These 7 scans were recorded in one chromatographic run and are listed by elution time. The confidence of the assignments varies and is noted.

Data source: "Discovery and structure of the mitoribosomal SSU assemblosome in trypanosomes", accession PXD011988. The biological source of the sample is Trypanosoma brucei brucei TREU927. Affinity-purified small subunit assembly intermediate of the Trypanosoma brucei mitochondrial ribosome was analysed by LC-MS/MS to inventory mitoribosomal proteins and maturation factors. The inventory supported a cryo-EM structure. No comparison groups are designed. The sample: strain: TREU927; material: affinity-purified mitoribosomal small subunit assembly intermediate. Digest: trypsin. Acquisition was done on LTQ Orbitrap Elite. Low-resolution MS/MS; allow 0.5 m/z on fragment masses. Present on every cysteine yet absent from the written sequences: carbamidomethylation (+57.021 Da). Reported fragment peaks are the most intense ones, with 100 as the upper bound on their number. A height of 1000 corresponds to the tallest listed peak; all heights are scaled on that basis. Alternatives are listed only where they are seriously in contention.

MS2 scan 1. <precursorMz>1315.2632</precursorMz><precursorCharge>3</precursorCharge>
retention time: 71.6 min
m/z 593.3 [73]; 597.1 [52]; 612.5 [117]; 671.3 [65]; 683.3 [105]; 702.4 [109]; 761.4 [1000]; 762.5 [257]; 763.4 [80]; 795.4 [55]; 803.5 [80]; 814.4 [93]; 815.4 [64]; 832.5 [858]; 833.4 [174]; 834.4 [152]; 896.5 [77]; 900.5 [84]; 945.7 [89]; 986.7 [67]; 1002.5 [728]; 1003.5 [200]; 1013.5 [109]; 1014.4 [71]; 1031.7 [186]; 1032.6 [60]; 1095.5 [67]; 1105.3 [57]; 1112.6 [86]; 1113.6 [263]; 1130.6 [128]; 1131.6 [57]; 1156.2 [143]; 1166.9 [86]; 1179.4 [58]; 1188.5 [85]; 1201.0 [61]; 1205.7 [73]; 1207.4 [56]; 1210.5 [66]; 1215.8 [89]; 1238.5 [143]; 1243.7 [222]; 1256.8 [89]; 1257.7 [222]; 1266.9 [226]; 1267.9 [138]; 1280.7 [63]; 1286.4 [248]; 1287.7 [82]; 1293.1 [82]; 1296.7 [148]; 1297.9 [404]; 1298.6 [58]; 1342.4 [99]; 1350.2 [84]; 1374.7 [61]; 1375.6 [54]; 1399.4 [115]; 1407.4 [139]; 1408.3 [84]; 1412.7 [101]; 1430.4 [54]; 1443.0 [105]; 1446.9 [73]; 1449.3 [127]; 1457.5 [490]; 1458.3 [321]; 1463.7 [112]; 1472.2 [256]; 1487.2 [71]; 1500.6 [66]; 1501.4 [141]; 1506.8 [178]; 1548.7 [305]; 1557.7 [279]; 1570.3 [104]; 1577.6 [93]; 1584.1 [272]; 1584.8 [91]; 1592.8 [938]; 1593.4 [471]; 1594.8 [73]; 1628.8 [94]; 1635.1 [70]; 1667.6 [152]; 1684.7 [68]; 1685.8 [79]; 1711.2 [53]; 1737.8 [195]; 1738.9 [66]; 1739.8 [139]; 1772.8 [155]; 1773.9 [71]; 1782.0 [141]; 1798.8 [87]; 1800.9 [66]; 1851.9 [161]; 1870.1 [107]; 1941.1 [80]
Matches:
1) FHDLVSNSMPWPPGTAPVSCEEMMLQGLAPGTCGGGR: 90%
Error: +1.5 ppm
Taxon: Trypanosoma brucei
Fragment assignments: 761.4 = y8; 762.5 = y8+i; 795.4 = b7-H2O; 814.4 = y9-H2O; 832.5 = y9; 833.4 = y9+i; 900.5 = b8; 1002.5 = y11; 1013.5 = b9-H2O; 1112.6 = y12-H2O; 1113.6 = y12-NH3; 1130.6 = y12; 1131.6 = y12+i; 1243.7 = y13; 1296.7 = b11-H2O; 1374.7 = y14; 1375.6 = y14+i; 1457.5 = y28²⁺; 1548.7 = b14-NH3; 1737.8 = b16; 1738.9 = b16+i; 1772.8 = y34²⁺

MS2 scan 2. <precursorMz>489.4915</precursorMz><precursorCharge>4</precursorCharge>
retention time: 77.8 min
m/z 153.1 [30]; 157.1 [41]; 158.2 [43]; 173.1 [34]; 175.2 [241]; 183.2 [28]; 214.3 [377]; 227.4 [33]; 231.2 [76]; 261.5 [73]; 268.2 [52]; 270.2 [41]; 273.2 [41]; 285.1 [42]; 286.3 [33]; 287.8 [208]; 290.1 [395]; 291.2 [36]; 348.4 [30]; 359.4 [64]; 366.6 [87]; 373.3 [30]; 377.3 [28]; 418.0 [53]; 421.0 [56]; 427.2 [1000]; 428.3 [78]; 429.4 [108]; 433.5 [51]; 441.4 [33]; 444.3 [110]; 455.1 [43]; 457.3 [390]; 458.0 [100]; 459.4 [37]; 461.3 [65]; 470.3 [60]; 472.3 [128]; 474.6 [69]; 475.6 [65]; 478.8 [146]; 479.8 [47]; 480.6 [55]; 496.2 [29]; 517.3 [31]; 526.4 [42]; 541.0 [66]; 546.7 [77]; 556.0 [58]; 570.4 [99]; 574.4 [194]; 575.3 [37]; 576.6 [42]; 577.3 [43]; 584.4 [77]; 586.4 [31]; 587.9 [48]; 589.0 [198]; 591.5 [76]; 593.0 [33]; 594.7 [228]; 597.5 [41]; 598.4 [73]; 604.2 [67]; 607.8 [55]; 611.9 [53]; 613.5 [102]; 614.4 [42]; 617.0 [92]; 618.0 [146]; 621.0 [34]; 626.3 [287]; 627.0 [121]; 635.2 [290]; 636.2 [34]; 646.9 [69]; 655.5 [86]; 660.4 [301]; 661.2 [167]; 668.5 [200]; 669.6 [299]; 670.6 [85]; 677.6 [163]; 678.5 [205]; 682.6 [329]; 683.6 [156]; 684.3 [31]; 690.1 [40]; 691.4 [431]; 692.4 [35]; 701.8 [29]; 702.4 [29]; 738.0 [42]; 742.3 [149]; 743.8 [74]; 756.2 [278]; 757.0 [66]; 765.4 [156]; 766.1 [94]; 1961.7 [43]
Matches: no reliable match

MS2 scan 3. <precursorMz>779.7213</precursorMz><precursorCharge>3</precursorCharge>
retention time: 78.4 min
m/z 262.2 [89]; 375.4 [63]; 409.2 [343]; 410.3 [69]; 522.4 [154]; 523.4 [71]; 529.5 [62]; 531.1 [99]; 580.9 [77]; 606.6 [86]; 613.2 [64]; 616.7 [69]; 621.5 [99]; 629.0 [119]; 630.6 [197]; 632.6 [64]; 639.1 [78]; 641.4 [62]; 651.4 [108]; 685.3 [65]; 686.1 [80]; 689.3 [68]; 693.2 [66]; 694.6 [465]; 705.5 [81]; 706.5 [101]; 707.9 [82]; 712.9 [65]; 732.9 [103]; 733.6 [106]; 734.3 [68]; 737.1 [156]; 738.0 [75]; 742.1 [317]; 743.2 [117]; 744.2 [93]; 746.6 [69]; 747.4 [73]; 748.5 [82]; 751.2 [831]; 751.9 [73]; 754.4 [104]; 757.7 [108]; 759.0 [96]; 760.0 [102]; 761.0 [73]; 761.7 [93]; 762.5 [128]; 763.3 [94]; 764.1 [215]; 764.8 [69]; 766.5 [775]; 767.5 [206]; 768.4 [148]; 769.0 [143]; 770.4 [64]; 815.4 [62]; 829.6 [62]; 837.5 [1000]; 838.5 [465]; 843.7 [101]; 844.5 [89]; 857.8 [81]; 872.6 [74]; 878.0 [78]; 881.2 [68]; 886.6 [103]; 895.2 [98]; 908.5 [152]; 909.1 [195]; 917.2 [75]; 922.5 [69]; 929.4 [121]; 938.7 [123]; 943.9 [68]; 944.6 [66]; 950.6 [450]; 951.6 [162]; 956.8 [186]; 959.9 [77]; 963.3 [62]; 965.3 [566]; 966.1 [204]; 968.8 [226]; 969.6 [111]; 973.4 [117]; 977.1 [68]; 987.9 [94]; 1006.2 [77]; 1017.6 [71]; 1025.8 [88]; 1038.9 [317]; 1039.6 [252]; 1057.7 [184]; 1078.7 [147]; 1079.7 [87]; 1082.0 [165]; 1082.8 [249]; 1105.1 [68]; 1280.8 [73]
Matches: unknown

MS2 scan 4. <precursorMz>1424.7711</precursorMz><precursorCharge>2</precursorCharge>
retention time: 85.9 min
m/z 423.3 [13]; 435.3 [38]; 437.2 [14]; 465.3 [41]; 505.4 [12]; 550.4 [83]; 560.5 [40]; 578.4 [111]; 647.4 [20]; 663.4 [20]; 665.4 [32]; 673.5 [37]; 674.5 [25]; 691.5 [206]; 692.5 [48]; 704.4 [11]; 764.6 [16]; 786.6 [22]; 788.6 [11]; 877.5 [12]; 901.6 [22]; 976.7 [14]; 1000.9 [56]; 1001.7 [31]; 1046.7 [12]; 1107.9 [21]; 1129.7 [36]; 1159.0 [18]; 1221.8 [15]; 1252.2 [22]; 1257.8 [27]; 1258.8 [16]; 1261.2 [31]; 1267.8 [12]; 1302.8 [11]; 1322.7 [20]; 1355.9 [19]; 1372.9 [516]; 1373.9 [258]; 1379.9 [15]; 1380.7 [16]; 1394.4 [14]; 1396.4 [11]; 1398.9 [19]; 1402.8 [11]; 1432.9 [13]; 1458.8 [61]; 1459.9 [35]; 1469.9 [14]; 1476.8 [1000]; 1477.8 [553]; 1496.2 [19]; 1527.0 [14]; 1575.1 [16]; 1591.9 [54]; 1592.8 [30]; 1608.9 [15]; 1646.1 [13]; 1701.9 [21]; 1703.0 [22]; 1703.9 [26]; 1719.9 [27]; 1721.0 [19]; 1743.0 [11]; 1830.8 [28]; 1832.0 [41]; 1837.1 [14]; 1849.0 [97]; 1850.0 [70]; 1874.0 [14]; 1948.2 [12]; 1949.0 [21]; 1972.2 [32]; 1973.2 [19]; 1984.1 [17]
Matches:
1) TIIHLLPLVEQDPGTNMVLVDDIFR: 99%
Error: +2.5 ppm
Taxon: Trypanosoma brucei
Fragment assignments: 435.3 = y3; 465.3 = b4; 550.4 = y4; 560.5 = b5-H2O; 578.4 = b5; 665.4 = y5; 673.5 = b6-H2O; 691.5 = b6; 692.5 = b6+i; 877.5 = y7; 901.6 = b8; 1000.9 = b9; 1001.7 = b9+i; 1129.7 = b10; 1252.2 = y22-H2O²⁺; 1257.8 = b11; 1258.8 = b11+i; 1261.2 = y22²⁺; 1322.7 = y11; 1372.9 = b12; 1373.9 = b12+i; 1458.8 = y13-H2O; 1469.9 = b13; 1476.8 = y13; 1477.8 = y13+i; 1591.9 = y14; 1592.8 = y14+i; 1701.9 = y15-H2O; 1703.0 = y15-H2O+i; 1719.9 = y15; 1721.0 = y15+i; 1830.8 = y16-H2O; 1832.0 = y16-NH3; 1849.0 = y16; 1850.0 = y16+i; 1972.2 = b18; 1973.2 = b18+i

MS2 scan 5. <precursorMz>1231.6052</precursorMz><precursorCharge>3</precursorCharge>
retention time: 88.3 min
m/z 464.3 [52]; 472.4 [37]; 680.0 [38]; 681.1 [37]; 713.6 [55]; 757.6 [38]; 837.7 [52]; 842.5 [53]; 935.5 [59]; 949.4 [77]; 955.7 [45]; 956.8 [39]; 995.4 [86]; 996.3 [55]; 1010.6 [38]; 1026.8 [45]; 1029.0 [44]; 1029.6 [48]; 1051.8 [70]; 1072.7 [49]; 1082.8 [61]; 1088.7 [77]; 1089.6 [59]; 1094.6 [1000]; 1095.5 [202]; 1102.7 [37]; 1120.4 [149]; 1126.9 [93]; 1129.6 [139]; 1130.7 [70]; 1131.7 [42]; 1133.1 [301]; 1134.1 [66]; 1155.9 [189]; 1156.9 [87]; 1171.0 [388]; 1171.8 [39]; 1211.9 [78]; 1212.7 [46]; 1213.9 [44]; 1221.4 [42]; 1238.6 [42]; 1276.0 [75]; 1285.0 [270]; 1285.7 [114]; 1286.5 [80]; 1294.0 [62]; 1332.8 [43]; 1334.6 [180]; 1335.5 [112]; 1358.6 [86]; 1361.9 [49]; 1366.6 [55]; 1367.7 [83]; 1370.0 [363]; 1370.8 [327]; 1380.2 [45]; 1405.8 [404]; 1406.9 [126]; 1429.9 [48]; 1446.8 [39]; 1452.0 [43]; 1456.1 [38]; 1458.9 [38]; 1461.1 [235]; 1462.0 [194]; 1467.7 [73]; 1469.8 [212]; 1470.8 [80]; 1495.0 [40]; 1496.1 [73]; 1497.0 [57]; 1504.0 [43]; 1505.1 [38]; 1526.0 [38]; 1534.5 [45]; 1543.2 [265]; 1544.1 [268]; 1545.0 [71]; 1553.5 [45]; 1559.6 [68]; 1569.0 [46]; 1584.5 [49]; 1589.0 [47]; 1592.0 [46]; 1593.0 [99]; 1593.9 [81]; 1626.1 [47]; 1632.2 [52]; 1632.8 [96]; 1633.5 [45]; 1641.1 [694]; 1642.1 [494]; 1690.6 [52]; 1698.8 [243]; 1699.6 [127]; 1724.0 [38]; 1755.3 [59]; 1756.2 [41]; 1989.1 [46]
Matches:
1) ALLDPVFQAAVEEAHLWEDLSTQGHEEESSVGAK: 90%
Error: +8.0 ppm
Taxon: Trypanosoma brucei
Fragment assignments: 935.5 = y9; 955.7 = b9; 995.4 = y18²⁺; 1010.6 = b18²⁺; 1094.6 = y30³⁺; 1120.4 = y20²⁺; 1129.6 = y11; 1130.7 = y11+i; 1155.9 = y21²⁺; 1285.0 = y23²⁺; 1334.6 = y24²⁺; 1358.6 = y13; 1370.0 = y25²⁺; 1641.1 = y30²⁺; 1698.8 = y31²⁺

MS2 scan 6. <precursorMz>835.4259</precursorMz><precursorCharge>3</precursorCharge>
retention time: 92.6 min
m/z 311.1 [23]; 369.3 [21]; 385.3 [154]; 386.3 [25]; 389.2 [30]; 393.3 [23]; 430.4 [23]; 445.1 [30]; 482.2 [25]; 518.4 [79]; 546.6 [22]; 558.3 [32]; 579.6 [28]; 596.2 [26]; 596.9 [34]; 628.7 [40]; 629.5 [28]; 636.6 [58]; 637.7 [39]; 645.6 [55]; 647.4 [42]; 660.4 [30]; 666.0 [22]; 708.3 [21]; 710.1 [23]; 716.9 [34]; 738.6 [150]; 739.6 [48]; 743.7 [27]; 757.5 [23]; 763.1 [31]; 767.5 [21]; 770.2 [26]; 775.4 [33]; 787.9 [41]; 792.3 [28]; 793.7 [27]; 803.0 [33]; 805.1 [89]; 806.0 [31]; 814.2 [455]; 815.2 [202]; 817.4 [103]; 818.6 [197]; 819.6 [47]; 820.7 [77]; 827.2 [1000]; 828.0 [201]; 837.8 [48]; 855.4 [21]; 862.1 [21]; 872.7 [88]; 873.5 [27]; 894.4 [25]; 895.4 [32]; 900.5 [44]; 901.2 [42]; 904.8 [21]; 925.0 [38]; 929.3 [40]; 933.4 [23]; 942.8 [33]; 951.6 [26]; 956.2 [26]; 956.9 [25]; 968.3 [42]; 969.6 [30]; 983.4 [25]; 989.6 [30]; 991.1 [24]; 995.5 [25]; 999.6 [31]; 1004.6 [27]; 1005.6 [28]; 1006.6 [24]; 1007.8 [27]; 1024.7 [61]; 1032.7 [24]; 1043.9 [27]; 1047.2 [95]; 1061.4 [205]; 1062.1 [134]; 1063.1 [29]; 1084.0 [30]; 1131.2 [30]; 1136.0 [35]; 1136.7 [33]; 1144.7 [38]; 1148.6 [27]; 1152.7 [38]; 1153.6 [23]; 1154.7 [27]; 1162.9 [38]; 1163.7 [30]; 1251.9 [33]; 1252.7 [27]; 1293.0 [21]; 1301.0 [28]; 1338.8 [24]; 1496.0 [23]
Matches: no reliable match

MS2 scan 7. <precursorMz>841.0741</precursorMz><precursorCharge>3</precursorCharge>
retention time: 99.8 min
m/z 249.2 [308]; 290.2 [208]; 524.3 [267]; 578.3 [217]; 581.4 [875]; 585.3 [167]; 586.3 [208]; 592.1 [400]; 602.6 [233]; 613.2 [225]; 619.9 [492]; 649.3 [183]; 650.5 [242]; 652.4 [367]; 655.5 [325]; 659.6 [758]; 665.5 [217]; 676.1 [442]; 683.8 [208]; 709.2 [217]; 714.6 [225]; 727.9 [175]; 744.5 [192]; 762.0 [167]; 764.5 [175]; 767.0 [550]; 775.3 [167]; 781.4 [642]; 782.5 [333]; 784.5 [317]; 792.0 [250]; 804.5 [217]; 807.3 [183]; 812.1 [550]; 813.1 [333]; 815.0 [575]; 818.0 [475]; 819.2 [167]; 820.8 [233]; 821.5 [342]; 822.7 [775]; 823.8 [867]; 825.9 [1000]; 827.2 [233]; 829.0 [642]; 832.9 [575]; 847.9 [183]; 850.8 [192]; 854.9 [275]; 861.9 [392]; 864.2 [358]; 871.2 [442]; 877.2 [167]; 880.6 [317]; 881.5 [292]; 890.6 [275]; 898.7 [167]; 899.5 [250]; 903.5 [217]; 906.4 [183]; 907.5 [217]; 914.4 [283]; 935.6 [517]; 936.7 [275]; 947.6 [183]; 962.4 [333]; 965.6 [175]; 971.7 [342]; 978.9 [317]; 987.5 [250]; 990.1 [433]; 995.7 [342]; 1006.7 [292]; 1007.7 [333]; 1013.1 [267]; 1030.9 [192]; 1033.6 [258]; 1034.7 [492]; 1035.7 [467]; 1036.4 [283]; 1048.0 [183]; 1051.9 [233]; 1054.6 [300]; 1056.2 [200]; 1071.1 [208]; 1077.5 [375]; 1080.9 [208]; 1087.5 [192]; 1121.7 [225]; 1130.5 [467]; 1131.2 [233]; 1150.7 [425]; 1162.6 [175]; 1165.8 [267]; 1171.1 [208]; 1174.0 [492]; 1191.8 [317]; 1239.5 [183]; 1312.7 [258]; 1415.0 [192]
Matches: unknown